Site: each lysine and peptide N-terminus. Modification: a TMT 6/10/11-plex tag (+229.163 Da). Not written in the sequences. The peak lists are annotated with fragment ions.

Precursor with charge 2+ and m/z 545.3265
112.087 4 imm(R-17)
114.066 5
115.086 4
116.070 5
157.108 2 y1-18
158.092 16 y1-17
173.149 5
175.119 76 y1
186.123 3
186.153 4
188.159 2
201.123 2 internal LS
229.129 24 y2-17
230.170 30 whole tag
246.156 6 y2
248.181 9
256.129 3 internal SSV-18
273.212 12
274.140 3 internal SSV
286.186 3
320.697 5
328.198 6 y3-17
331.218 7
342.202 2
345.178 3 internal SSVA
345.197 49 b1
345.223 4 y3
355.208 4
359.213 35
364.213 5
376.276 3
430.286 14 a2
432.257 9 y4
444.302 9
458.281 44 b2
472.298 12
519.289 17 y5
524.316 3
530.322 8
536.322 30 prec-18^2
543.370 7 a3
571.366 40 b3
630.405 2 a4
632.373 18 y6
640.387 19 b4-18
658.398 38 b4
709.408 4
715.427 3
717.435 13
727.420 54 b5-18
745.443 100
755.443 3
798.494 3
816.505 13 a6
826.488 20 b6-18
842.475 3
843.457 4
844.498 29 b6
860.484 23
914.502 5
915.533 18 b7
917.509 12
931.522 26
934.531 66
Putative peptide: DLLSSVAR [secure]
Modified residues: only the fixed ones
Share of listed intensity explained: 59%
Bond coverage: 7 of 7
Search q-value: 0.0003
Observed mass: 1088.638 Da

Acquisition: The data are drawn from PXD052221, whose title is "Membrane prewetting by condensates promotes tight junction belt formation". Material from Canis lupus familiaris was analysed. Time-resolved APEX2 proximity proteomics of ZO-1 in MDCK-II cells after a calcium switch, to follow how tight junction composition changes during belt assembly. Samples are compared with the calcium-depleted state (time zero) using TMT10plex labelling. Conditions of this sample: strain: MDCK-II. The protease here was trypsin. Measured on Orbitrap Fusion Lumos.